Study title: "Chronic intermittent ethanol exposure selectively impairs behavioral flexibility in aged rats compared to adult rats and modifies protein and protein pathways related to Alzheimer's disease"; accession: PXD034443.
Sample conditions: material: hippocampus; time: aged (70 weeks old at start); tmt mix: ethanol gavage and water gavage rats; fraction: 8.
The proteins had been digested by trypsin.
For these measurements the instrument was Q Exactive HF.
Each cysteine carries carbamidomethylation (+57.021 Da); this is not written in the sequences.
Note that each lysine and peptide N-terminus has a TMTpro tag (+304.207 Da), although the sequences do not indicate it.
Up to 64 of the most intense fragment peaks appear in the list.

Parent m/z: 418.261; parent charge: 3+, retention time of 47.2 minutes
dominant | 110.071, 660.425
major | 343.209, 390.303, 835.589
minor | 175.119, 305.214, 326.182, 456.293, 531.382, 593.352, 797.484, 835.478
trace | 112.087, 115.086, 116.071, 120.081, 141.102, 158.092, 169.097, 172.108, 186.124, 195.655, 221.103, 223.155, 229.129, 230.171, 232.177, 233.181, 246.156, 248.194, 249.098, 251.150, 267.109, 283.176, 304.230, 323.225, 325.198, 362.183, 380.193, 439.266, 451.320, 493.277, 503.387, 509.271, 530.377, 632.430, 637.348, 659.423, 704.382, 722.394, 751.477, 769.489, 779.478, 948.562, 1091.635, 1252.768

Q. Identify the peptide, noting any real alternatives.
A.
1. ILEHLPAR (prob. 0.99)

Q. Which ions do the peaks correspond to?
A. 175.119 [y1]; 246.156 [y2]; 343.209 [y3]; 172.108 [y3(2+)]; 456.293 [y4]; 593.352 [y5]; 722.394 [y6]; 835.478 [y7]; 531.382 [b2]; 660.425 [b3]; 797.484 [b4]; 158.092 [y1-NH3]; 229.129 [y2-NH3]; 325.198 [y3-H2O]; 326.182 [y3-NH3]; 439.266 [y4-NH3]; 704.382 [y6-H2O]; 779.478 [b4-H2O]; 390.303 [a1]; 503.387 [a2]; 632.430 [a3]; 769.489 [a4]; 1252.768 [parent]; 141.102 [PA-CO internal]; 169.097 [PA internal]; 223.155 [HL-CO internal]; 249.098 [EH-H2O internal]; 251.150 [HL internal]; 267.109 [EH internal]; 362.183 [LEH-H2O internal]; 380.193 [LEH internal]; 493.277 [LEHL internal]; 110.071 [imm. H]; 112.087 [imm. R-NH3]; 305.214 [intact tag]

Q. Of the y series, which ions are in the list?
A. y1, y2, y3, y4, y5, y6 and y7.

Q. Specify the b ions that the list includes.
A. b2, b3 and b4.